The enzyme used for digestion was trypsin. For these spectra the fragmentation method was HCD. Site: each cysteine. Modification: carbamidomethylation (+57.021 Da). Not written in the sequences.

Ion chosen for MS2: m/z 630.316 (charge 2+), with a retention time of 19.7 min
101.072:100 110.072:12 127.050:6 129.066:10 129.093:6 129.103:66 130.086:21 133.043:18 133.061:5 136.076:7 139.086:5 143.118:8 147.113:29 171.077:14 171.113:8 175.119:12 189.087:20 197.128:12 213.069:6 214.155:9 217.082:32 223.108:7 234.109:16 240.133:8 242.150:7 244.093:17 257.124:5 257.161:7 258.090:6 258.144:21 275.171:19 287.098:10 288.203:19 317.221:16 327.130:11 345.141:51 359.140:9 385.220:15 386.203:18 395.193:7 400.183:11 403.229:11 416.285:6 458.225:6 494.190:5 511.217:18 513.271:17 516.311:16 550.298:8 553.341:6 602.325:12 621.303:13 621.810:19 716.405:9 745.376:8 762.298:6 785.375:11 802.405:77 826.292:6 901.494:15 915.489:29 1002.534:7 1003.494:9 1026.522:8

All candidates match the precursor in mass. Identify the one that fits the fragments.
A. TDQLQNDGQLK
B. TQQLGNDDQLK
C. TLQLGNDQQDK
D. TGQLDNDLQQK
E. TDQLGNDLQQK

Candidate E: TDQLGNDLQQK.

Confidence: 0.99
Identified fragments: 101.072 imm Q, 129.103 y1-H2O, 130.086 y1-NH3, 143.118 internal-LG-CO, 147.113 y1, 171.113 internal-LG, 189.087 a2, 214.155 internal-QL-CO, 217.082 b2, 242.150 internal-QL, 244.093 internal-DQ, 257.124 internal-QQ, 257.161 y2-H2O, 258.144 y2-NH3, 275.171 y2, 287.098 internal-GND, 327.130 b3-H2O, 345.141 b3, 385.220 y3-H2O, 386.203 y3-NH3, 400.183 internal-LGND, 403.229 y3, 458.225 b4, 513.271 y9-H2O(2+), 516.311 y4, 745.376 y6, 785.375 y7-NH3, 802.405 y7, 915.489 y8, 1026.522 y9-NH3